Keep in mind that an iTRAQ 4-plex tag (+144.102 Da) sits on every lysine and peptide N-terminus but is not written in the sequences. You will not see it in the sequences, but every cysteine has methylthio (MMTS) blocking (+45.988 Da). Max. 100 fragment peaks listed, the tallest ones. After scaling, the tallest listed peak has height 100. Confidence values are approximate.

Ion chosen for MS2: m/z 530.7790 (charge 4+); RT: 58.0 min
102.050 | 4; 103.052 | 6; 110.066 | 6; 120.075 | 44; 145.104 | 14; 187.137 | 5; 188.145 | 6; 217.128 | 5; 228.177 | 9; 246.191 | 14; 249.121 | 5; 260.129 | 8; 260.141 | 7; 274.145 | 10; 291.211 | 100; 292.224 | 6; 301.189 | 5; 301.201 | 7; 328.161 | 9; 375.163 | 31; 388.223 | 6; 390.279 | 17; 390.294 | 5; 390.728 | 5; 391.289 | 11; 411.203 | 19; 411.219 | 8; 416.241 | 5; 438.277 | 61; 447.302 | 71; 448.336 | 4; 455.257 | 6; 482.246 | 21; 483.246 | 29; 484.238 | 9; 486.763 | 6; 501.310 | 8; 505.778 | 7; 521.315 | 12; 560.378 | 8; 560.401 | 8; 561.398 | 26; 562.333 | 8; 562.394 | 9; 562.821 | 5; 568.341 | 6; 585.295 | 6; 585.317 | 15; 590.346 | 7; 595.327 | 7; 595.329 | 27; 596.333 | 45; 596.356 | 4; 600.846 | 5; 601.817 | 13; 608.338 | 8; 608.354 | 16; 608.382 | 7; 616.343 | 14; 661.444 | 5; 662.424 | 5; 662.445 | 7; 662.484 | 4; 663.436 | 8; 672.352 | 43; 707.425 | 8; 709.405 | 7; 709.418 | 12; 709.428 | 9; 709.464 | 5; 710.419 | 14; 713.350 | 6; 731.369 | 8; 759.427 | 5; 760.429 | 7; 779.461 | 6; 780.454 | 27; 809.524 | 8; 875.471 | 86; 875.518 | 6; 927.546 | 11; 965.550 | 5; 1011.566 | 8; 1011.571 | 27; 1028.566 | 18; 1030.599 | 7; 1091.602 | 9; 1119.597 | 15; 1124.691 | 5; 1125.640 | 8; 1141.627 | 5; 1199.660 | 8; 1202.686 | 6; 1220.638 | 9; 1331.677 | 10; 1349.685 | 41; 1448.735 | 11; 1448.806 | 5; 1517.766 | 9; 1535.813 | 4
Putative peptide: DDIKDPFTEVSM[Oxidation]FK
Estimated confidence: 0.99
Close rivals: none in contention
Modified residues: oxidation on M12
Chemical formula: C87[13C]9H150N19[15N]3O29S
Calculated monoisotopic mass: 2119.0873 Da
Precursor mass error: -0.2 ppm
Intensity explained: 39%
Bond coverage: 12 of 13
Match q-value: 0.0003
Precursor neutral mass: 2119.087 Da
Order not shown by the fragments: I3-K4
Peak assignments: 260.141 [b1], 291.211 [y1], 328.161 [y4-17^2+], 375.163 [b2], 438.277 [y2], 486.763 [b6^2+], 585.317 [y3], 601.817 [b8-18^2+], 608.354 [y4-64], 616.343 [DIKD internal], 672.352 [y4], 707.425 [y5-64], 760.429 [b4], 875.471 [b5], 1091.602 [a7], 1119.597 [b7], 1220.638 [b8], 1331.677 [b9-18], 1349.685 [b9], 1448.735 [b10], 1517.766 [b11-18], 1535.813 [b11]

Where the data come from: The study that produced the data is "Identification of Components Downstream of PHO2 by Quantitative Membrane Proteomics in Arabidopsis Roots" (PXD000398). Sample source (organism): Arabidopsis thaliana. Recorded for this sample: material: root; fraction: SCX fraction 48. Peptides were produced with trypsin as the protease. MS/MS acquired on TripleTOF 5600.